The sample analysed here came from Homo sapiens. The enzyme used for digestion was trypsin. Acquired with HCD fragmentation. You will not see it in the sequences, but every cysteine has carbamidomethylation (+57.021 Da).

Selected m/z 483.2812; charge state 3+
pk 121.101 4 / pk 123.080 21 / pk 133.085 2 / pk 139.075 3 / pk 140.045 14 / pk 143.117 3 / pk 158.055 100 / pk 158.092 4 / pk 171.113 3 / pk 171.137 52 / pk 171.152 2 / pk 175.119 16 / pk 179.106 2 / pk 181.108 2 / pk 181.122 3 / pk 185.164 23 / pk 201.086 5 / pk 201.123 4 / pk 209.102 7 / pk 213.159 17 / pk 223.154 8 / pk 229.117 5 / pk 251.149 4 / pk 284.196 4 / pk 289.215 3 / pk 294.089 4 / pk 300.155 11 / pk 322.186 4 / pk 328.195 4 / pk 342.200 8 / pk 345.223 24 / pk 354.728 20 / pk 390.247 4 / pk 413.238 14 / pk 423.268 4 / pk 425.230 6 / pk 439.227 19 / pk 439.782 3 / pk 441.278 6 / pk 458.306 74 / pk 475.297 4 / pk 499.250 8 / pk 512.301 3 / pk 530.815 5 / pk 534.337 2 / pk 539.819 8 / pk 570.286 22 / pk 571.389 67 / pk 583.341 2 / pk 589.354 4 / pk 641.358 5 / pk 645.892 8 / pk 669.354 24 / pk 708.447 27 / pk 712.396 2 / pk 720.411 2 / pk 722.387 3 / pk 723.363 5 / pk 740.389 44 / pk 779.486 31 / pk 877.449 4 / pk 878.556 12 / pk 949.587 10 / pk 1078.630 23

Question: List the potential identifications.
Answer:
1. [Acetyl]-DLVEAVAHILGIR	0.90

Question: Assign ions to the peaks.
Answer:
- 458.306: y4
- 571.389: y5
- 740.389: b7
- 779.486: y7
- 708.447: y6
- 345.223: y3
- 669.354: b6
- 185.164: int. LV-CO
- 1078.630: y10
- 354.728: y6^2
- 439.227: b8^2
- 213.159: int. LV
- 175.119: y1
- 413.238: int. LVEA
- 878.556: y8
- 300.155: int. VEA
- 949.587: y9
- 342.200: a3
- 223.154: int. HI-CO
- 539.819: y10^2
- 645.892: y12^2
- 209.102: int. AH
- 441.278: y4-NH3
- 201.086: int. EA
- 530.815: y10-H2O^2
- 229.117: int. VE
- 251.149: int. HI
- 158.092: y1-NH3
- 390.247: y7^2
- 475.297: y9^2
- 201.123: int. VE-CO
- 877.449: b8
- 322.186: int. AHI
- 589.354: y11^2
- 328.195: y3-NH3
- 284.196: int. ILG
- 171.113: int. AV
- 143.117: int. AV-CO
- 439.782: y8^2
- 181.108: int. AH-CO

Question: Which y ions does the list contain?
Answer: y1, y3, y4, y5, y6, y7, y8, y9, y10, y11 and y12.

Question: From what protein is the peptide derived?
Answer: Fatty acid synthase (FASN, P49327), residues 2126 to 2138.